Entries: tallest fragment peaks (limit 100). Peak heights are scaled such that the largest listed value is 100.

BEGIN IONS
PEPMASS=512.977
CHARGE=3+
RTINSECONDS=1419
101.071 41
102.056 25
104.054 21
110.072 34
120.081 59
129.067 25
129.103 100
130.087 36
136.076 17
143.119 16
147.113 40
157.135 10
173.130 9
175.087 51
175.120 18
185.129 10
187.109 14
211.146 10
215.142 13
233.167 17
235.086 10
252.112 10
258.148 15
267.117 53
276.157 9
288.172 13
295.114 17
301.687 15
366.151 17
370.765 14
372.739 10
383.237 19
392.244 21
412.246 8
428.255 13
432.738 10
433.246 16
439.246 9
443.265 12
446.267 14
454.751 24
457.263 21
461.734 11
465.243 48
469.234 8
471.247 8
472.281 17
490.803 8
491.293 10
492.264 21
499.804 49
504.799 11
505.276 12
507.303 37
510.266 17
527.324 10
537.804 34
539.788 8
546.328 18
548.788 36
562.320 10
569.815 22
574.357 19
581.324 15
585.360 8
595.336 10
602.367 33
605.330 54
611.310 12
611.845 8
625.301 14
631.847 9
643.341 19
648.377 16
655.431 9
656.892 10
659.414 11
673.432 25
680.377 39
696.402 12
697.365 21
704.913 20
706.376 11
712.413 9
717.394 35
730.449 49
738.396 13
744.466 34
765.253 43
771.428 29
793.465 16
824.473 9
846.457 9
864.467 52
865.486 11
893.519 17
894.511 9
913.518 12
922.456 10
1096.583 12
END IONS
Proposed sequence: KIDH[+15.9949]IGIAVKDLAK (moderate, 70%); alternatively something else (very weak, 30%)
Precursor neutral mass: 1535.909 Da
Annotation: 110.072 = immonium H; 129.103 = y1-H2O; 130.087 = y1-NH3; 147.113 = y1; 372.739 = y7++; 428.255 = y4-H2O; 446.267 = y4; 492.264 = b4-H2O; 507.303 = precursor-NH3+++; 510.266 = b4; 546.328 = b10++; 574.357 = y5; 595.336 = b11-NH3++; 605.330 = b5-H2O; 648.377 = y12++; 655.431 = y6-H2O; 673.432 = y6; 680.377 = b6; 696.402 = y13-NH3++; 704.913 = y13++; 744.466 = y7; 793.465 = b7

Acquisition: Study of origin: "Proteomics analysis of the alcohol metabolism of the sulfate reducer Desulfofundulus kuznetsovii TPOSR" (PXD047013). The sample material stems from Desulfofundulus sp. TPOSR. Sample conditions: strain: TPOSR (DSM 110707); genome: GCF_011393055.1; material: cells; treatment: lactate (20 mM) as electron donor; time: mid-exponential phase. Digest: trypsin. The fragmentation method was HCD, and the measurements were made on Orbitrap Exploris 480.